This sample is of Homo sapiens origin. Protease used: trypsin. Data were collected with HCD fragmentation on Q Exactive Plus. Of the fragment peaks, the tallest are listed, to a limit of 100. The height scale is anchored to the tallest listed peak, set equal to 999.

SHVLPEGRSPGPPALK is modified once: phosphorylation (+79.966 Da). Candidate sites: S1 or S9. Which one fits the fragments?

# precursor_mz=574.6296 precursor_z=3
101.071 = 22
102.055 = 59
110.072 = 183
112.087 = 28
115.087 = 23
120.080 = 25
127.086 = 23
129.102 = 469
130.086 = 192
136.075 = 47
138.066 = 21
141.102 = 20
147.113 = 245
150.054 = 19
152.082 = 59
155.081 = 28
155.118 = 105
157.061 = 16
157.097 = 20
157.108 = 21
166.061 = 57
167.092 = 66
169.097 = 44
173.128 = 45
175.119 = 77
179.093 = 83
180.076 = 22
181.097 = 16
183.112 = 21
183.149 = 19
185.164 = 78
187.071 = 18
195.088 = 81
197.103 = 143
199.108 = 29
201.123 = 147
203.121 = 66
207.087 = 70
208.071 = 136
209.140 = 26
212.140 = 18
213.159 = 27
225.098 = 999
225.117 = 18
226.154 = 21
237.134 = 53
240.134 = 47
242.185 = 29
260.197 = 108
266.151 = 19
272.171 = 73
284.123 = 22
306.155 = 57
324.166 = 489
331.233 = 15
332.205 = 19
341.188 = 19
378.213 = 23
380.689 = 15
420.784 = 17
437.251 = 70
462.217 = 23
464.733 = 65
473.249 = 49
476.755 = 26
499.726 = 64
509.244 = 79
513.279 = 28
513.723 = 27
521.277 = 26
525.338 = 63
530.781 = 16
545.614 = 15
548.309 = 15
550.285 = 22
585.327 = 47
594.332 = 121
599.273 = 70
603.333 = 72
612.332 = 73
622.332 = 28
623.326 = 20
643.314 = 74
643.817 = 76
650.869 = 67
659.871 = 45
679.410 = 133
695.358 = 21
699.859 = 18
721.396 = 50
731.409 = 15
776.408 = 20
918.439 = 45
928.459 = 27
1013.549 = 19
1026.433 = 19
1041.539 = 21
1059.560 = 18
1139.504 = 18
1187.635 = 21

It sits on S9: SHVLPEGRS(+79.97)PGPPALK. The modification must be on S9, not on S1, to fit b2 at 225.098, b3 at 324.166 and y12++ at 643.314.

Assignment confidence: 0.99
Assigned peaks: b2 225.098, b3 324.166, y1-H2O 129.102, y1 147.113, y1-NH3 130.086, imm H 110.072, a2 197.103, y7 679.410, y12-H3PO4++ 594.332, y2 260.197, internal VL-CO 185.164, y12++ iso1 643.817, y12++ 643.314, b4 437.251, b11++ 599.273, b2-H2O 207.087, y13-H3PO4++ 650.869, y5 525.338, imm E 102.055, b3-H2O 306.155, internal HV 237.134, b9-H3PO4++ 473.249, internal PA 169.097, y2-H2O 242.185, imm R-NH3 112.087, internal PG 155.081, internal VL 213.159, b9-NH3++ 513.723, internal HV-CO 209.140, internal PG-CO 127.086, b11-H3PO4++ 550.285, internal PEG 284.123, internal PA-CO 141.102, internal PPA 266.151, b9-NH3 1026.433, y13++ 699.859, internal EG 187.071, y15+++ 545.614, y3 331.233